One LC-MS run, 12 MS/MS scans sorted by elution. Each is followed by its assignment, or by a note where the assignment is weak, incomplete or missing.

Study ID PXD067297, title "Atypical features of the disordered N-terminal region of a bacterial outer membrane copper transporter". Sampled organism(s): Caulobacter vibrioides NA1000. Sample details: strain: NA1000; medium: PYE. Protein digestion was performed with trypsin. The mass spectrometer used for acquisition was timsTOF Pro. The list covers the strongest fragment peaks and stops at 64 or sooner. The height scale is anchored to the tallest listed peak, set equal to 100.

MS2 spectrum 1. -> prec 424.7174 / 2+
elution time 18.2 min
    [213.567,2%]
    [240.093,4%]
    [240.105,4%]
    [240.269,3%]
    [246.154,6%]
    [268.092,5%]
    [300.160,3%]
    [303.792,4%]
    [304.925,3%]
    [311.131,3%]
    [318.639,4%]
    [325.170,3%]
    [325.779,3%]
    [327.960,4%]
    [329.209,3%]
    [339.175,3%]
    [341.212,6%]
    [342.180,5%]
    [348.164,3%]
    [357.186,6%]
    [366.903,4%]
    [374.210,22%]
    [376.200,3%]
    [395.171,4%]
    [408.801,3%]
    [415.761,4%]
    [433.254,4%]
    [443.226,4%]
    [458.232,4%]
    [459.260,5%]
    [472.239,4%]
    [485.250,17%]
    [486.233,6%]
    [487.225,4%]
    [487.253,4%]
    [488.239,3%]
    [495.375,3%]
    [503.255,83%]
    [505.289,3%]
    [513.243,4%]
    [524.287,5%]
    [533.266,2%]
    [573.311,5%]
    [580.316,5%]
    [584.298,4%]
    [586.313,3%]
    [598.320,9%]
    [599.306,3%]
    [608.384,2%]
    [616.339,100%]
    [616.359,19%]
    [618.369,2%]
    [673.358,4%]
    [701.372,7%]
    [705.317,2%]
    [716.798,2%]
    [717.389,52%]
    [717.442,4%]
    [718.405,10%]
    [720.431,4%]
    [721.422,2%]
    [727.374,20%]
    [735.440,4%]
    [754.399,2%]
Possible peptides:
  MTIEQAR (99%)
Mods: none
Error: -2.3 ppm
Share of listed intensity explained: 58%
Bond coverage: 5 of 6
Protein's organism: Caulobacter vibrioides
What each peak is: 616.339 y5 | 503.255 y4 | 717.389 y6 | 374.210 y3 | 485.250 y4-H2O | 598.320 y5-H2O | 357.186 y3-NH3 | 486.233 y4-NH3 | 246.154 y2 | 472.239 internal TIEQ | 599.306 y5-NH3 | 300.160 y5-NH3++

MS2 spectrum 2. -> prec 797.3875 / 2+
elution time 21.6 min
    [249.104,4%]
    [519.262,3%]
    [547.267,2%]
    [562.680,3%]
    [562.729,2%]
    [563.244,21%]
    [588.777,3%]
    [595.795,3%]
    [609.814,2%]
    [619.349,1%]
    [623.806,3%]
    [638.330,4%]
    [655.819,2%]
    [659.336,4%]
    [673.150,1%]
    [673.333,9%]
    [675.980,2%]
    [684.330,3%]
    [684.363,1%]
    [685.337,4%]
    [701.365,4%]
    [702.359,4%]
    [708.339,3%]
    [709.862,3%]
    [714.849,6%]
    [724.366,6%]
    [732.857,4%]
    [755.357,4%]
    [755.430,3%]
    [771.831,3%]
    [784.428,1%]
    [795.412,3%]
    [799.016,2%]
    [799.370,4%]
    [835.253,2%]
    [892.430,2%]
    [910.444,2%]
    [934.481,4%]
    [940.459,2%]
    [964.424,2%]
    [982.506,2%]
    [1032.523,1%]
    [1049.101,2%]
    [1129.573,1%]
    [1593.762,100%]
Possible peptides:
  GDKFDPHLHQAVTE (75%)
What each peak is: 1593.762 prec | 563.244 b5 | 673.333 b12++ | 714.849 b13-H2O++ | 934.481 y8 | 702.359 y12-H2O++ | 249.104 y2 | 623.806 b11++ | 684.330 y6 | 892.430 b8-H2O | 547.267 y5 | 910.444 b8

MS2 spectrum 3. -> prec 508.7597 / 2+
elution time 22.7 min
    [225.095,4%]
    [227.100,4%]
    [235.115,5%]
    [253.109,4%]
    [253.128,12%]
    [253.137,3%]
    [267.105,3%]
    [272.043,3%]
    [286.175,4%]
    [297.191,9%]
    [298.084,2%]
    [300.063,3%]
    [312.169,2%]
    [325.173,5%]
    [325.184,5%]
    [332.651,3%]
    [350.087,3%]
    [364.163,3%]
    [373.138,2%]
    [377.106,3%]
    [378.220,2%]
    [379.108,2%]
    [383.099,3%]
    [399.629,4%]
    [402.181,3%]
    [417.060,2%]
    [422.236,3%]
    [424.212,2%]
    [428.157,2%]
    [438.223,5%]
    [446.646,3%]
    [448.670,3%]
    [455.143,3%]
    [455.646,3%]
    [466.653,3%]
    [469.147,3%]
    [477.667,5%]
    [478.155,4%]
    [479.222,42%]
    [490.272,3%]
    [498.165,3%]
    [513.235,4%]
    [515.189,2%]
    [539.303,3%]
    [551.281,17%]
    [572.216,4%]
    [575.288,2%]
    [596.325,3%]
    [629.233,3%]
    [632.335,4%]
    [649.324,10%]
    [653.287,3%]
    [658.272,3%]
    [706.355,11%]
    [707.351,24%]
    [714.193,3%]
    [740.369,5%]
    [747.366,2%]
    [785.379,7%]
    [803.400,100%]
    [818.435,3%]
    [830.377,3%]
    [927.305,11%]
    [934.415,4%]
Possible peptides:
  AAAPGGLPEPH (99%)
Mods: none
Error: -3.8 ppm
Share of listed intensity explained: 53%
Bond coverage: 5 of 10
Protein's organism: Caulobacter vibrioides
What each peak is: 803.400 y8 | 479.222 y4 | 551.281 internal PGGLPE | 253.128 y2 | 706.355 y7 | 649.324 y6 | 785.379 y8-H2O | 325.184 internal PGGL | 325.173 y6++ | 227.100 internal PE | 422.236 internal PGGLP | 364.163 y3-H2O

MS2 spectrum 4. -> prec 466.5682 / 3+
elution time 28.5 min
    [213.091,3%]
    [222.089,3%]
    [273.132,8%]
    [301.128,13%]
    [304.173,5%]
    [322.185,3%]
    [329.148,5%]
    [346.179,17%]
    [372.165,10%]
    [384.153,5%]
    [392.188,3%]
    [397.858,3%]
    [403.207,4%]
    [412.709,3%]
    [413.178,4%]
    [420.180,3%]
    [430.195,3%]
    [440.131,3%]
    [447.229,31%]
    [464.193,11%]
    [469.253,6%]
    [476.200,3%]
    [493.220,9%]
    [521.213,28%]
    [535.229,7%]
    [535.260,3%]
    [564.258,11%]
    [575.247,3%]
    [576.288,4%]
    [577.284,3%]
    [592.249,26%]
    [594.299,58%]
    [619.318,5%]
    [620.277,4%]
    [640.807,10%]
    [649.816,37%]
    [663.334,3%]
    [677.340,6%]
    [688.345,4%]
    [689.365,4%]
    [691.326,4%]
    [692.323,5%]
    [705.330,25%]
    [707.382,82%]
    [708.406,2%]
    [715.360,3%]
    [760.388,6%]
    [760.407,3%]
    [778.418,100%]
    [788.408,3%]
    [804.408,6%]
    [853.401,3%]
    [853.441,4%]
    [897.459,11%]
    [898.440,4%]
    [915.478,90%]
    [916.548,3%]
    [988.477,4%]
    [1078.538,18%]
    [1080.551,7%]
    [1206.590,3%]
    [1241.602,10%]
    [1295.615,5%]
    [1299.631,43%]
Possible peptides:
  VGYYHALFTGNR (99%)
Mods: none
Error: -4.3 ppm
Share of listed intensity explained: 70%
Bond coverage: 9 of 11
Protein's organism: Caulobacter vibrioides
What each peak is: 778.418 y7 | 915.478 y8 | 707.382 y6 | 594.299 y5 | 649.816 y11++ | 447.229 y4 | 521.213 internal GYYH | 1078.538 y9 | 346.179 y3 | 301.128 internal YH | 464.193 internal YYH | 897.459 y8-H2O | 372.165 internal YHA | 1241.602 y10 | 640.807 y11-H2O++ | 273.132 internal YH-CO | 535.229 internal YYHA | 469.253 internal HALF | 804.408 b7 | 384.153 internal GYY | 620.277 b5 | 689.365 y6-H2O | 576.288 y5-H2O | 322.185 internal HAL | 760.407 y7-H2O

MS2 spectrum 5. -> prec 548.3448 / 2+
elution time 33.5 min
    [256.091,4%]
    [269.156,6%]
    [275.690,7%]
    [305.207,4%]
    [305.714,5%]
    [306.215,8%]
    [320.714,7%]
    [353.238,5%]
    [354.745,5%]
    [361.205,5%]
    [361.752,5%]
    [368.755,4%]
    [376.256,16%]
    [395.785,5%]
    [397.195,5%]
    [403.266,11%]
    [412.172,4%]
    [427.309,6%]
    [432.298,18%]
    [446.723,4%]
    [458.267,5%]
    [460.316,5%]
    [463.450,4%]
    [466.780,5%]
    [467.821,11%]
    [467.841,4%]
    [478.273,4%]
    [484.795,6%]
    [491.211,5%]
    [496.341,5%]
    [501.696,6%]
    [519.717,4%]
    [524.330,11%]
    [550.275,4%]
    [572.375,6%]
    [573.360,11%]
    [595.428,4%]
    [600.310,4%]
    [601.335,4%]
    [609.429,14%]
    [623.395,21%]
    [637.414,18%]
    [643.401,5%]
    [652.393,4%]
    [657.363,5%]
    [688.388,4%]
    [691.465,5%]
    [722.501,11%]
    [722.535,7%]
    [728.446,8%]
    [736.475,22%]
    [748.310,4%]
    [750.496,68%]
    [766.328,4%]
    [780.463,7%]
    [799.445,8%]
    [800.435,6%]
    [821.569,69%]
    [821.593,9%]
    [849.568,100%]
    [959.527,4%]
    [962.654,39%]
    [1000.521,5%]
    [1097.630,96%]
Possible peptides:
  ARKPALLVLD (99%)
Mods: none
Error: -5.6 ppm
Share of listed intensity explained: 41%
Bond coverage: 6 of 9
Protein's organism: Caulobacter vibrioides
What each peak is: 849.568 b8 | 821.569 a8 | 750.496 b7 | 962.654 b9 | 637.414 b6 | 524.330 b5 | 722.501 a7 | 643.401 y6

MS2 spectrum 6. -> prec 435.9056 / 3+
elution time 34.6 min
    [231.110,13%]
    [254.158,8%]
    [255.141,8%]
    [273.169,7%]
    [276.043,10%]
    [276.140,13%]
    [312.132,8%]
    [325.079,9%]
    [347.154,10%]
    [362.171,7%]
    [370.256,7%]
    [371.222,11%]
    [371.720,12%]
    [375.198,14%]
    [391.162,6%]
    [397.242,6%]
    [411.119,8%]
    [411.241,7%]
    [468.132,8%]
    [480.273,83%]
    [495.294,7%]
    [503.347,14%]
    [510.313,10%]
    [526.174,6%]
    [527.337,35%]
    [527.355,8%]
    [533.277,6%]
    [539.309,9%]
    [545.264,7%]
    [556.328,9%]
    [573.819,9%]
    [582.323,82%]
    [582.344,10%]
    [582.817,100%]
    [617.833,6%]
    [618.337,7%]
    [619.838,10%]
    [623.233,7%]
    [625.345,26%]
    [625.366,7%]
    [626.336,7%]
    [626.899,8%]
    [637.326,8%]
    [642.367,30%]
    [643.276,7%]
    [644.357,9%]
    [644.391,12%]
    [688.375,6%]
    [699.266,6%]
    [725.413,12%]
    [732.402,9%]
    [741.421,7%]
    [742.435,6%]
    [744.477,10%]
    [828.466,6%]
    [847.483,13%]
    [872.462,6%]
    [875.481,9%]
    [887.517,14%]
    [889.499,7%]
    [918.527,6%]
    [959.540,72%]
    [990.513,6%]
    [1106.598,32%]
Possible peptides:
  AAGFAFVDVRPR (99%)
Mods: none
Error: -3.0 ppm
Share of listed intensity explained: 45%
Bond coverage: 7 of 11
Protein's organism: Caulobacter vibrioides
What each peak is: 480.273 y8++ | 582.323 y10++ | 959.540 y8 | 527.337 y4 | 1106.598 y9 | 642.367 y5 | 625.345 y5-NH3 | 371.222 y6++ | 510.313 y4-NH3 | 254.158 y2-H2O | 255.141 y2-NH3 | 618.337 y11++ M+1 | 362.171 internal FVD | 411.241 y3-NH3 | 617.833 y11++

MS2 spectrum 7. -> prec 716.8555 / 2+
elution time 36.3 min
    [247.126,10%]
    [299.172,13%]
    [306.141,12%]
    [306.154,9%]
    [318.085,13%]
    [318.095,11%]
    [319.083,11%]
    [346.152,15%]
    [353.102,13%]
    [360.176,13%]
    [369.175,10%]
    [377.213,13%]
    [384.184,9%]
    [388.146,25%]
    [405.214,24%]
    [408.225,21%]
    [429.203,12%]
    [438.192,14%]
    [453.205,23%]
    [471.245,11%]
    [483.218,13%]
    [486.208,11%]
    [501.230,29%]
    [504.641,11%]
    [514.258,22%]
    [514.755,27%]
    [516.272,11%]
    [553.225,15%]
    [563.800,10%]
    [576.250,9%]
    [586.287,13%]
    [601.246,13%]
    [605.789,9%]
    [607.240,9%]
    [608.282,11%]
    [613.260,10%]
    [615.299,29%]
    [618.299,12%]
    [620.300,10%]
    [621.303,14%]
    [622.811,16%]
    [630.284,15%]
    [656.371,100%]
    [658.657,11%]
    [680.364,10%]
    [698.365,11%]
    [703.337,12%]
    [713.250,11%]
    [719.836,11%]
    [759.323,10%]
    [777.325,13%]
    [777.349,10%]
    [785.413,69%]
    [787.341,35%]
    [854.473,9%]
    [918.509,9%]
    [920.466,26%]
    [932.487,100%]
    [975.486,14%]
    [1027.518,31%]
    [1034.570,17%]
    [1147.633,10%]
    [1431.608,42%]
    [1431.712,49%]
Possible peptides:
  NGDTLFEPAIAER (85%)
Mods: none
Error: -2.1 ppm
Share of listed intensity explained: 32%
Bond coverage: 4 of 12
Protein's organism: Caulobacter vibrioides
What each peak is: 656.371 y6 | 932.487 y8 | 785.413 y7 | 501.230 b5 | 388.146 b4 | 622.811 y11-NH3++ | 630.284 b6-H2O | 483.218 b5-H2O | 759.323 b7-H2O | 777.349 b7

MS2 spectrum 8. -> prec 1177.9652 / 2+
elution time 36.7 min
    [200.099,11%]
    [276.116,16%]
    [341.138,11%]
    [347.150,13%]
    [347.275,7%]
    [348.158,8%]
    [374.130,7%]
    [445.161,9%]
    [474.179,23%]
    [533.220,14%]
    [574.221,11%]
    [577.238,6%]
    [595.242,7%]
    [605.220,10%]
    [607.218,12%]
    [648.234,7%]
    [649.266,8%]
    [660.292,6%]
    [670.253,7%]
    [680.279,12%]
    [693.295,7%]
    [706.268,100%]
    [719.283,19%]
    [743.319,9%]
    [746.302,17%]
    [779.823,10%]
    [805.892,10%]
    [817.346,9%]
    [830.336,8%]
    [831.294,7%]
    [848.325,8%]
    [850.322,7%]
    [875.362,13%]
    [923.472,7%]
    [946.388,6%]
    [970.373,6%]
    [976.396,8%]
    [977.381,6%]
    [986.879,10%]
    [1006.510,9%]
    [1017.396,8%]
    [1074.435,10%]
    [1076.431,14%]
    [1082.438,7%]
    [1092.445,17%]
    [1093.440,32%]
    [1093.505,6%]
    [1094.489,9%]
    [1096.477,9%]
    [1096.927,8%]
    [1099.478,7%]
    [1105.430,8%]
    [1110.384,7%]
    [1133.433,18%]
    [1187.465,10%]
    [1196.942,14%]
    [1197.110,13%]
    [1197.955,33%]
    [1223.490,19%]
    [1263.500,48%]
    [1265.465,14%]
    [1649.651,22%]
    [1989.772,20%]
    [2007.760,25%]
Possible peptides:
  MTDEQTPAEEMPFEADDAAQE (90%)
Mods: none
Error: -1.9 ppm
Share of listed intensity explained: 41%
Bond coverage: 9 of 20
Protein's organism: Caulobacter vibrioides
What each peak is: 706.268 b6 | 1263.500 b11 | 474.179 internal TDEQ | 1649.651 y15 | 1989.772 y18-H2O | 719.283 y7 | 1223.490 y11 | 1092.445 y10 | 276.116 y2 | 533.220 y5 | 347.150 y3 | 605.220 b5 | 1074.435 y10-H2O | 848.325 y8 | 831.294 y8-NH3 | 977.381 y9-H2O

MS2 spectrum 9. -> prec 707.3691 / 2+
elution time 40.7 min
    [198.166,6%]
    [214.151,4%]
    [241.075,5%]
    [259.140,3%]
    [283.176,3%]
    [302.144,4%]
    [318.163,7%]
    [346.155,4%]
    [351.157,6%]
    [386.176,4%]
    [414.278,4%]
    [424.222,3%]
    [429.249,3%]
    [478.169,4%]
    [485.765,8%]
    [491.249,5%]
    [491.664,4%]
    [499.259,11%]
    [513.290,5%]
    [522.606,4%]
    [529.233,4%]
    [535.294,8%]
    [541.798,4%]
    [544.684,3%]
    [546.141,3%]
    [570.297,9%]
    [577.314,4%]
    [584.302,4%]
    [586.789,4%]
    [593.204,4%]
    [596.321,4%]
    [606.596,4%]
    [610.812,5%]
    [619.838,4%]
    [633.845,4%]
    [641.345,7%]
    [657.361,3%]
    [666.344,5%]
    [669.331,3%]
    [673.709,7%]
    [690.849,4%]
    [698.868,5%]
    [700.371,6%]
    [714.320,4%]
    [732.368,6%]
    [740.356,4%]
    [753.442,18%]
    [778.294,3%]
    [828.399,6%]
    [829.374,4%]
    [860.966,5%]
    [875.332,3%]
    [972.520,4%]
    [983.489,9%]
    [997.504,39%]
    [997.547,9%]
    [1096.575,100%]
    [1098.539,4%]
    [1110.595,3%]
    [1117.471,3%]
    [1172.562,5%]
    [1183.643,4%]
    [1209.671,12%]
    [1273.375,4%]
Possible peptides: unknown

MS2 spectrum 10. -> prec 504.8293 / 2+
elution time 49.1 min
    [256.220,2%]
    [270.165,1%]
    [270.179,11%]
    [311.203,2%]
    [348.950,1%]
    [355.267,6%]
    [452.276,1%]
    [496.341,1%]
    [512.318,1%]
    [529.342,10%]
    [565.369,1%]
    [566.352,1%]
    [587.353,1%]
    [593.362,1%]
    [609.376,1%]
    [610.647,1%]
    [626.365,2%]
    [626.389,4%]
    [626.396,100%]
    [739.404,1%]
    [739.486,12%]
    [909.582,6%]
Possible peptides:
  VGLLPGALLR (90%)
Mods: none
Error: -5.1 ppm
Share of listed intensity explained: 83%
Bond coverage: 4 of 9
Protein's organism: Caulobacter vibrioides
What each peak is: 626.396 y6 | 739.486 y7 | 270.179 b3 | 529.342 y5 | 909.582 y9 | 609.376 y6-NH3 | 512.318 y5-NH3

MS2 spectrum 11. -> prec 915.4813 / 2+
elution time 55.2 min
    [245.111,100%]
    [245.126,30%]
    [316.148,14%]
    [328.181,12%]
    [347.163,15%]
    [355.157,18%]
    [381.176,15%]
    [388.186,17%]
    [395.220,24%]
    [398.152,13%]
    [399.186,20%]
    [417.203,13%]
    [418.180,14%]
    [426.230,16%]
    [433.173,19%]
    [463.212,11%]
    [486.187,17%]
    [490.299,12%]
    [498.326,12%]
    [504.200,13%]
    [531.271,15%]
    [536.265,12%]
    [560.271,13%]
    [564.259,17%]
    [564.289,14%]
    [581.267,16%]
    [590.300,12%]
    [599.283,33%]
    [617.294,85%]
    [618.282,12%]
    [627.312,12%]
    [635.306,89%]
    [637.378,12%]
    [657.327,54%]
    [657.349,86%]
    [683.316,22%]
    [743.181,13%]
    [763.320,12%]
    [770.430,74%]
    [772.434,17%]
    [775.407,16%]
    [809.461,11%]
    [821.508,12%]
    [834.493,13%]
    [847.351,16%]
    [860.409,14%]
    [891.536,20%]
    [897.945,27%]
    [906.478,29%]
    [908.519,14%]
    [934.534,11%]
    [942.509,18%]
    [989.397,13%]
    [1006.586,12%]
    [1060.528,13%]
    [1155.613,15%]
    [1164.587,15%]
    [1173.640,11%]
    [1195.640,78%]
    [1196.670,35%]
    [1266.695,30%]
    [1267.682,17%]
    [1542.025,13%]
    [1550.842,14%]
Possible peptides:
  SLDFTAPQTVLPLTTPE (99%)
Mods: none
Error: +1.2 ppm
Share of listed intensity explained: 46%
Bond coverage: 8 of 16
Protein's organism: Caulobacter vibrioides
What each peak is: 245.111 y2 | 635.306 b6 | 657.349 y6 | 617.294 b6-H2O | 1195.640 y11 | 770.430 y7 | 1266.695 y12 | 906.478 prec-H2O++ | 564.259 b5 | 426.230 internal PQTV | 1155.613 b11-H2O | 860.409 b8 | 316.148 b3 | 1060.528 b10 | 536.265 a5 | 463.212 b4

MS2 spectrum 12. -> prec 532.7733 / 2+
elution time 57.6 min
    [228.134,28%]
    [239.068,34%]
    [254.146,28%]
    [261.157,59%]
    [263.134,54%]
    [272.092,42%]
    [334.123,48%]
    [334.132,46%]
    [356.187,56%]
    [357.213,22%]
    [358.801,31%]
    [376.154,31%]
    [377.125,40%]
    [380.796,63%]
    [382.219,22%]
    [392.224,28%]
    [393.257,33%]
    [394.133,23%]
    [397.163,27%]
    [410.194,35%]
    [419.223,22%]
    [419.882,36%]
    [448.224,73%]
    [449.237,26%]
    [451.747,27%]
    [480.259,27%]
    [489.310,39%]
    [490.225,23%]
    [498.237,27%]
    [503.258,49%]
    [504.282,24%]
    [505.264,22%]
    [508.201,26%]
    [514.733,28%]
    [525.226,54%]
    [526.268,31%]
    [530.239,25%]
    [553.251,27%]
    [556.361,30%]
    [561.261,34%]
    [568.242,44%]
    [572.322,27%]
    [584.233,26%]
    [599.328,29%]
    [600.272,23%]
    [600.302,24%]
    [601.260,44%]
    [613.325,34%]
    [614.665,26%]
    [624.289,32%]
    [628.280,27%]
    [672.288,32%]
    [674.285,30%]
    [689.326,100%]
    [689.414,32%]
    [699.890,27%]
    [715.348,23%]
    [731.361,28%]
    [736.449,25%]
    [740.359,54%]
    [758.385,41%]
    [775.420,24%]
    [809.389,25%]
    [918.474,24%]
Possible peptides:
  ADFLNQLPF (45%)
What each peak is: 689.326 b6 | 263.134 y2 | 561.261 b5 | 672.288 b6-NH3 | 504.282 y4